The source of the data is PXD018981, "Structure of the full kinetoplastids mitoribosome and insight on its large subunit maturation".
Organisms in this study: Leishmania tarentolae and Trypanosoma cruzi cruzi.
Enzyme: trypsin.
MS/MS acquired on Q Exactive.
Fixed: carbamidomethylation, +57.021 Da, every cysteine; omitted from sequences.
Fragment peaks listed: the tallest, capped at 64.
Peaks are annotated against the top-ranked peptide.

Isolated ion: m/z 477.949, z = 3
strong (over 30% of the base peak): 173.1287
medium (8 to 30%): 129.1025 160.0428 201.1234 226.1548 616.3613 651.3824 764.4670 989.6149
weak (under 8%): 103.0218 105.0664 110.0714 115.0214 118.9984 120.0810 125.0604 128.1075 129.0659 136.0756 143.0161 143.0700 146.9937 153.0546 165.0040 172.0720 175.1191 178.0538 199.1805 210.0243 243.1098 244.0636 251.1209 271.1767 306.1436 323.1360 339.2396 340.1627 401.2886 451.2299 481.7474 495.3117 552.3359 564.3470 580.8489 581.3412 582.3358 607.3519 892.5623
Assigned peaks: y1 = 175.12, y3 = 401.29, y4 = 564.35, y5 = 651.38, y6 = 764.47, y7 = 892.56, y8 = 989.61, y8²⁺ = 495.31, y9²⁺ = 552.34, y10²⁺ = 580.85, y11²⁺ = 616.36, b2 = 201.12, y2-NH3 = 271.18, y11-H2O²⁺ = 607.35, a2 = 173.13, AG internal = 129.07, GN internal = 172.07, PK internal = 226.15, AGN internal = 243.11, PKL internal = 339.24, AGNP internal = 340.16, imm Y = 136.08
Peptide candidates:
- SIAGNPKLSYLLR	0.99
Chemical formula: C65H110N18O18
Calculated mass: 1430.8245 Da
Share of listed intensity explained: 71%
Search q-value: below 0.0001
Order not shown by the fragments: S1-I2